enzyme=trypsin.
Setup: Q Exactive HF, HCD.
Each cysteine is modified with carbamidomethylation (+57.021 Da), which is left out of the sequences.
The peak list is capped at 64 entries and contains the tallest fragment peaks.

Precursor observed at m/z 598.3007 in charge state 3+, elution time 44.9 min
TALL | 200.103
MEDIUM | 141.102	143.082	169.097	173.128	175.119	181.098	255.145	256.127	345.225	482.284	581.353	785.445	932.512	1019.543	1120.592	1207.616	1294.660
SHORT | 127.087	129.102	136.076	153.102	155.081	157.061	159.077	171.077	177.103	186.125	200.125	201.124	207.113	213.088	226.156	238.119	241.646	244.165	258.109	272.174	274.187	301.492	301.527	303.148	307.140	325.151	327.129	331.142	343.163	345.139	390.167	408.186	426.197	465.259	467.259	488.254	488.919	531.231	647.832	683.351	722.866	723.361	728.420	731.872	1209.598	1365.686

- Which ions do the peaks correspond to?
  m/z 175.12: y1 +R
m/z 274.19: y2 +V
m/z 345.23: y3 +A
m/z 482.28: y4 +H
m/z 241.65: y4(2+)
m/z 581.35: y5 +V
m/z 728.42: y6 +F
m/z 785.45: y7 +G
m/z 932.51: y8 +F
m/z 1019.54: y9 +S
m/z 1120.59: y10 +T
m/z 1207.62: y11 +S
m/z 1294.66: y12 +S
m/z 647.83: y12(2+)
m/z 1365.69: y13 +A
m/z 683.35: y13(2+)
m/z 731.87: y14(2+) +P
m/z 143.08: b2 +AA
m/z 200.10: b3 +G
m/z 331.14: b4 +M
m/z 465.26: y4-NH3
m/z 722.87: y14-H2O(2+)
m/z 723.36: y14-NH3(2+)
m/z 303.15: a4
m/z 141.10: int PA-CO
m/z 159.08: int AS
m/z 169.10: int PA
m/z 343.16: int PASS

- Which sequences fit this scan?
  {"AAGMPASSTSFGFVHAVR": 0.99}